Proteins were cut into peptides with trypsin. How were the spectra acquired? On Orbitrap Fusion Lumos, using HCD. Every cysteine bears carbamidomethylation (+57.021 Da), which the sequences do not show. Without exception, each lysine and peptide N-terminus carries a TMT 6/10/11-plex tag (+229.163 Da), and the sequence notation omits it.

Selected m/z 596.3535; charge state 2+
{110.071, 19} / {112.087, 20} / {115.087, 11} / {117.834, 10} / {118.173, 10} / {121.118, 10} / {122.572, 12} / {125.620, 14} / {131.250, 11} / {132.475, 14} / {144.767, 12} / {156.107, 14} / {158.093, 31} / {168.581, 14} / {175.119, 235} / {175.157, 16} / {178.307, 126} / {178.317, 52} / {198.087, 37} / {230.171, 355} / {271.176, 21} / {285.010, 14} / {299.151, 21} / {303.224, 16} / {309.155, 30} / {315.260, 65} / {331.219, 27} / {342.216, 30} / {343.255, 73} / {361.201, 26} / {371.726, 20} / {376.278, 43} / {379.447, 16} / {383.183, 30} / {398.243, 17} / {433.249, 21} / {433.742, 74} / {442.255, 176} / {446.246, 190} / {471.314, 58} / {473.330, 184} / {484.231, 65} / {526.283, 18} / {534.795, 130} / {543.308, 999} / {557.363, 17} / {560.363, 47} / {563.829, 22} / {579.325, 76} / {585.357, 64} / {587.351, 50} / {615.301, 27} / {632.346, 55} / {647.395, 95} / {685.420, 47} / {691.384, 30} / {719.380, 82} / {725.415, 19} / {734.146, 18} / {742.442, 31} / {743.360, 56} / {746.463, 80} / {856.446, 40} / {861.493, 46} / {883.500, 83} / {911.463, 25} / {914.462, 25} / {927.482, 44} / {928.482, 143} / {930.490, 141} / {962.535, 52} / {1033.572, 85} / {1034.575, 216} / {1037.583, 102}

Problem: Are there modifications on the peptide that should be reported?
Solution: No reportable modification.

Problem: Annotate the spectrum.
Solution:
- 376.278: y1
- 473.330: y2
- 560.363: y3
- 647.395: y4
- 746.463: y5
- 861.493: y6
- 331.219: b1
- 446.246: b2
- 632.346: b4
- 719.380: b5
- 303.224: a1
- 691.384: a5
- 587.351: precursor-H2O++
- 230.171: tag ion

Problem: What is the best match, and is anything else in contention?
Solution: TDVSSPK (high)

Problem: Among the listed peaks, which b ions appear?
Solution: b1, b2, b4 and b5.